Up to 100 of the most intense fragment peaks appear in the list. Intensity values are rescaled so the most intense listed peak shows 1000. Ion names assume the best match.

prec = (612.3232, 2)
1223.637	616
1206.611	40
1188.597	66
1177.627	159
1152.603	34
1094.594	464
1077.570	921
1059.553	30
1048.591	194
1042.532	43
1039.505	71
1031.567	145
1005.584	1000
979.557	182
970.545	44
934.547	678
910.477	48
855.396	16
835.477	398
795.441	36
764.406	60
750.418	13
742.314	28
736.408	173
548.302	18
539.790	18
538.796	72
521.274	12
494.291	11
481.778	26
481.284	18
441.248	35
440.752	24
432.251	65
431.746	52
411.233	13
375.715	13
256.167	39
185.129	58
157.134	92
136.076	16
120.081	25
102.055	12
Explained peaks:
742.314 y_6
855.396 y_7
1152.603 y_10
185.129 b_2
256.167 b_3
157.134 a_2
1223.637 precursor
120.081 immonium F
Best match: ALALLPFVVNE, carrying a calcium ion in place of two protons (+37.947 Da) at an undetermined site (prob. 40%)

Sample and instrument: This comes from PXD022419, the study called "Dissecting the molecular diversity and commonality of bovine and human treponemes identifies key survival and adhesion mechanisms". Experimental condition: material: cell pellet. Proteins were digested with trypsin. Data were collected on Q Exactive.